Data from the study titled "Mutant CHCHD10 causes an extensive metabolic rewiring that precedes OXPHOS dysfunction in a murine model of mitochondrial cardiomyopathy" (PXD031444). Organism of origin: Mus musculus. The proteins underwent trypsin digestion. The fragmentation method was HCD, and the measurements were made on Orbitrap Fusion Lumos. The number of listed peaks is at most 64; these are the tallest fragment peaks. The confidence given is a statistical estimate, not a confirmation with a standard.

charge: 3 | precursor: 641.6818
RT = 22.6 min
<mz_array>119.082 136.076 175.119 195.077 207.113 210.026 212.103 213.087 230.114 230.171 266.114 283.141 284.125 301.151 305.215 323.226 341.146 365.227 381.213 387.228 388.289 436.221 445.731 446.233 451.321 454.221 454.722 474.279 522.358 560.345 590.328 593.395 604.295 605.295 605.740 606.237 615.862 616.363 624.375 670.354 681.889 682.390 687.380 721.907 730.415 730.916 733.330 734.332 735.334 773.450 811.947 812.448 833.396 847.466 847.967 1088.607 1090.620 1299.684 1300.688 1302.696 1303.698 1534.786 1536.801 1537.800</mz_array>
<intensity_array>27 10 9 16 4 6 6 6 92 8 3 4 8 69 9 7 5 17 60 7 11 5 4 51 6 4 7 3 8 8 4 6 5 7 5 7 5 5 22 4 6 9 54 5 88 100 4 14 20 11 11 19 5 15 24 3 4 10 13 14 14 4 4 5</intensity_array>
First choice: TQAYPDQK(tmtpro)PGTSGLR
Confidence: confident
Monoisotopic mass: 1922.0182 Da
Error: +2.8 ppm
Bond coverage: 9 of 14
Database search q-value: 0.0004
Protein match: Phosphoglucomutase-1 (Pgm1, Q9D0F9)
Taxon: Mus musculus
Observed mass: 1922.024 Da
Explained peaks:
Y immonium	136.076
y1	175.119
b2-H2O	212.103
b2-NH3	213.087
b2	230.114
b3-H2O	283.141
b3-NH3	284.125
b3	301.151
whole tag	305.215
int. PDQ	341.146
y8^2+	560.345
y6	590.328
y9-NH3^2+	615.862
y9-NH3^2+ M+1	616.363
y9^2+	624.375
y7-NH3	670.354
y10^2+	681.889
y10^2+ M+1	682.390
y7	687.380
y11-NH3^2+	721.907
y11^2+	730.415
y11^2+ M+1	730.916
int. PDQK(tmtpro)	773.450
y12^2+	811.947
y12^2+ M+1	812.448
y13^2+	847.466
y13^2+ M+1	847.967